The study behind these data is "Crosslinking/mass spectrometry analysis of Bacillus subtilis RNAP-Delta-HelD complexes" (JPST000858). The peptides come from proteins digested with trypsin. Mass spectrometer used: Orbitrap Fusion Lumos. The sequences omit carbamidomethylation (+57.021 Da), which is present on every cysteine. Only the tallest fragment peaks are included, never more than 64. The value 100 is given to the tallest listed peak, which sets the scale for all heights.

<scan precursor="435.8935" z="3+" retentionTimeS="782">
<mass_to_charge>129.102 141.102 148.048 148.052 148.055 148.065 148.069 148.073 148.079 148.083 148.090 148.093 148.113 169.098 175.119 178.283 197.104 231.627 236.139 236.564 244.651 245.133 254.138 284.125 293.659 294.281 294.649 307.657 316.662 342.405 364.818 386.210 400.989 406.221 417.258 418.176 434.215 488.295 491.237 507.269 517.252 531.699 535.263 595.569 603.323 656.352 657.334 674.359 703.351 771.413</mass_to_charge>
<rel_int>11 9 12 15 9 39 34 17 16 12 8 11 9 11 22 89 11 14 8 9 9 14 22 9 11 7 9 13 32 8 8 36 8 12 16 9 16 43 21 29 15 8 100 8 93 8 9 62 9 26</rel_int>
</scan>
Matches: {"GRGYTPADANKR": "99%"}
Elemental formula: C54H88N20O18 | Explained intensity: 58% | Precursor neutral mass: 1304.659 Da | Residues whose order the peaks leave open: G1-Y4, N10-K11
Ion assignments:
141.102: int. PA-CO
169.098: int. PA
175.119: y1
197.104: b2-NH3
236.139: y4-NH3²⁺
244.651: y4²⁺
284.125: int. PAD
307.657: b6-H2O²⁺
316.662: b6²⁺
386.210: y7²⁺
406.221: a4
417.258: y3
434.215: b4
488.295: y4
507.269: a5
517.252: b5-H2O
535.263: b5
603.323: y5
656.352: y6-H2O
657.334: y6-NH3
674.359: y6
703.351: b7
771.413: y7